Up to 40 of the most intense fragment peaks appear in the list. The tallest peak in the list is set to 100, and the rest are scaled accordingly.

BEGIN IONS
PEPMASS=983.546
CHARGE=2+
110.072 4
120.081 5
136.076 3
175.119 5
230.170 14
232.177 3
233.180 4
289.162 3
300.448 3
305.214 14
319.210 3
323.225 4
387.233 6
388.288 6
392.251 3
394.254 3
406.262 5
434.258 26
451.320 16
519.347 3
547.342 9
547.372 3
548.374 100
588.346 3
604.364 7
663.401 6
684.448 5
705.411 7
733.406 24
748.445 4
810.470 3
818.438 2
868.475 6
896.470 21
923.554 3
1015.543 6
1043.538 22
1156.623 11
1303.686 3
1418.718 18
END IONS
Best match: [TMTpro]-ELGEYFLFDPK[TMTpro]
Estimated confidence: almost certain
Lower-ranked matches: none
Matched intensity: 81% | Bonds covered: 10 of 10 | Source protein: Protein diaphanous homolog 1 (DIAPH1, O60610) | Residues: 1117-1127
Ions assigned:
y1: 451.320
y2: 548.374
y3: 663.401
y4: 810.470
y5: 923.554
b1: 434.258
b2: 547.342
b3: 604.364
b4: 733.406
b5: 896.470
b6: 1043.538
b7: 1156.623
b8: 1303.686
b9: 1418.718
a1: 406.262
a2: 519.347
a4: 705.411
a5: 868.475
a6: 1015.543
immonium F: 120.081
immonium Y: 136.076
whole tag: 305.214

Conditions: The sample is from Homo sapiens. Enzyme used for proteolysis: trypsin. Instrument | Q Exactive HF-X. Multiply charged fragments may be listed at their singly charged m/z, since the data were charge-deconvoluted.